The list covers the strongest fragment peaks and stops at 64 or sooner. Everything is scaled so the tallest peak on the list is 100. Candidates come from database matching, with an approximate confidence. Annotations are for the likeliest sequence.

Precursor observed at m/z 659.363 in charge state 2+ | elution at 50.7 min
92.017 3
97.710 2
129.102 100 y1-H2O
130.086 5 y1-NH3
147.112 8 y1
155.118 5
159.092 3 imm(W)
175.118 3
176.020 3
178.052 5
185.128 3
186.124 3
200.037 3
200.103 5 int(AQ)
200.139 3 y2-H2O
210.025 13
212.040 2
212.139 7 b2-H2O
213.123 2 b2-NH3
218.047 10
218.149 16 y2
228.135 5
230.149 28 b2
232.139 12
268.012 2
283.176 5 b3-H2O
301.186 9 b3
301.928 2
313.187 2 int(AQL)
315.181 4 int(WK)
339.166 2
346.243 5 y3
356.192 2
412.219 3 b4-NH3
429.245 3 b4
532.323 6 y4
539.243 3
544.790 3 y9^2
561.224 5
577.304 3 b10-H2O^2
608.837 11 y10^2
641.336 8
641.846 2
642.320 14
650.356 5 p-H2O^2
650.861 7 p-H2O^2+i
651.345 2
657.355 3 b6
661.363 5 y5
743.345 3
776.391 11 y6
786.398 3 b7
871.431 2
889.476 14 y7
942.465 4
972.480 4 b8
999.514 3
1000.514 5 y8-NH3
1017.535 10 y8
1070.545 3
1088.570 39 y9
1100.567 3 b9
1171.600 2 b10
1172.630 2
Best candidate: TKAQLDEWKAK
Reliability: almost certain
Modifications: none
Elemental formula: C59H96N16O18
Monoisotopic mass: 1316.7089 Da
Matched intensity: 72%
Bonds covered: 10 of 10
Precursor neutral mass: 1316.711 Da
Residues the ladder does not order: none

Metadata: The study's record names Homo sapiens and Mus musculus. The protease here was trypsin. Recorded on Q Exactive.